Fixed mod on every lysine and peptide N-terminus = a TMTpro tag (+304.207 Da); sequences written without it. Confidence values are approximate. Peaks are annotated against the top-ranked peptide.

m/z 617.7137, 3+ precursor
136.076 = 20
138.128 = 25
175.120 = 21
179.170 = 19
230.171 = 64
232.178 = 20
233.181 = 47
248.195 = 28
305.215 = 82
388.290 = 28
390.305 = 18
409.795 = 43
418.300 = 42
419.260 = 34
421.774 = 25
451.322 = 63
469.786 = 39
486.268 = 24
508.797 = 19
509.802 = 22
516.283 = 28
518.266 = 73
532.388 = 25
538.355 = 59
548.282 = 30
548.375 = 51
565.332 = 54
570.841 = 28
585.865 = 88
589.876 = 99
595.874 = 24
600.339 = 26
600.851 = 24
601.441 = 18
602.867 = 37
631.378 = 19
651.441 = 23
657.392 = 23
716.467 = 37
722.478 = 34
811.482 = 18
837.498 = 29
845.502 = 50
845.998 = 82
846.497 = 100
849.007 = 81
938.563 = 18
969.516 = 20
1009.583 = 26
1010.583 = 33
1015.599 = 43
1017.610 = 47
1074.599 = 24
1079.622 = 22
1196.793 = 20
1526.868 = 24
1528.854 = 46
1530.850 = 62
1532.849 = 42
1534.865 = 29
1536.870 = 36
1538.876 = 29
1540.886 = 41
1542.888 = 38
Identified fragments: 136.08 = imm Y; 305.22 = whole tag; 419.26 = b1; 451.32 = y1; 538.36 = y2; 565.33 = b4(2+); 600.85 = b5(2+); 651.44 = y3; 657.39 = b6(2+); 722.48 = y4; 837.50 = y5
Best hit: NYKDAISK
Probability: 90%
Modifications: only the fixed ones | Formula: C65[13C]21H142N14[15N]6O23 | From protein: Sperm-associated antigen 1 (Spag1, Q80ZX8) | Residues whose order the peaks leave open: Y2-K3

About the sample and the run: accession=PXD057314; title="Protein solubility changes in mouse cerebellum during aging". The sample under study is from Mus musculus. Conditions of this sample: run type: fraction series; material: cerebellum; fraction: 20. Digest: trypsin. Acquired on Orbitrap Exploris 480 with HCD.